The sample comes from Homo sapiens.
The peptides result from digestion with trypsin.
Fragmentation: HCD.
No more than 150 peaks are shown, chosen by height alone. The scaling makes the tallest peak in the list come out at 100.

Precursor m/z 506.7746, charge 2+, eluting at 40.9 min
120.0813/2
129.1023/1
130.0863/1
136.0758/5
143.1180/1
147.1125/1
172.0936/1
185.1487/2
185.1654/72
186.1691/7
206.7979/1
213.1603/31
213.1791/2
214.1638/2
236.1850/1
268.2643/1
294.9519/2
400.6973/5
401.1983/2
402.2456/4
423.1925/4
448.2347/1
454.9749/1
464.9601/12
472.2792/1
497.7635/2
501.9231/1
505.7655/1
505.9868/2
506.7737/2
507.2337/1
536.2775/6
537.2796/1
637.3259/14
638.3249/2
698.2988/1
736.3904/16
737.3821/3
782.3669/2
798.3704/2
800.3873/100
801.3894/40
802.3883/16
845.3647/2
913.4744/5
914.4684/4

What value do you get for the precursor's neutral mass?
Multiplying (m/z − 1.00728) by 2 gives a neutral mass of 1011.535 Da.

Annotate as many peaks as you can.
147.1125: y1; 423.1925: y3; 536.2775: y4; 637.3259: y5; 800.3873: y6; 400.6973: y6^2+; 913.4744: y7; 213.1603: b2; 129.1023: y1-H2O; 130.0863: y1-NH3; 472.2792: y4-CH4SO; 736.3904: y6-CH4SO; 448.2347: y7-H2O^2+; 185.1654: a2; 497.7635: precursor-H2O^2+; 506.7737: precursor^2+; 136.0758: imm Y; 186.1691: a2 isotope; 214.1638: b2 isotope; 401.1983: y6^2+ isotope; 537.2796: y4 isotope; 638.3249: y5 isotope; 801.3894: y6 isotope; 802.3883: y6 2nd isotope

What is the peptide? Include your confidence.
VIYTLM[Oxidation]EK
Estimated probability: 0.99

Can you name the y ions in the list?
y1, y3, y4, y5, y6 and y7.

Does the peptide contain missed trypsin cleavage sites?
Zero.